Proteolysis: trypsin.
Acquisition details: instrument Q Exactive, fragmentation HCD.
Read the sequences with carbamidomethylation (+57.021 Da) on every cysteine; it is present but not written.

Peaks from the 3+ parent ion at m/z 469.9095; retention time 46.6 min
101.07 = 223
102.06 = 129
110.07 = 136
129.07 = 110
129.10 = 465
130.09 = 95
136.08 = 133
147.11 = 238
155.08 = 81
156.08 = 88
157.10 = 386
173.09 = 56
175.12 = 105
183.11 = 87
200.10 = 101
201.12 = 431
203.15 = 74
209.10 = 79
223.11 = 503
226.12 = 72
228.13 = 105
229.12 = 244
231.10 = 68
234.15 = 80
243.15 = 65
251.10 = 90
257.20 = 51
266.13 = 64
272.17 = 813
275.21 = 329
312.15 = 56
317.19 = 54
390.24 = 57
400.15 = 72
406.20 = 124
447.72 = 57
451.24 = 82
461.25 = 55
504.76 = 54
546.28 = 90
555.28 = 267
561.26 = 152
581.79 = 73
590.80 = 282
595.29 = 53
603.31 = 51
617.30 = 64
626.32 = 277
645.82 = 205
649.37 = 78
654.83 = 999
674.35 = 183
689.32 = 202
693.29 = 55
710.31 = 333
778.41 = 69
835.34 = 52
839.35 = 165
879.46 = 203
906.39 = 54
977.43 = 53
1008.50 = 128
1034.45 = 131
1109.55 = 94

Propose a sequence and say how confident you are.
#1 VGAATETEMKDKK (99%)

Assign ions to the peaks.
internal GA-CO 101.07, immonium E 102.06, internal GA 129.07, a2 129.10, y1-NH3 130.09, y1 147.11, internal AT-H2O 155.08, b2 157.10, internal AT 173.09, internal GAA 200.10, b3 228.13, internal TE 231.10, y2-H2O 257.20, y2 275.21, y3 390.24, y8++ 504.76, y9-H2O++ 546.28, y9++ 555.28, y10-H2O++ 581.79, y10++ 590.80, y11++ 626.32, y12-H2O++ 645.82, y5 649.37, y12++ 654.83, y6 778.41, y7 879.46, y8 1008.50, y9 1109.55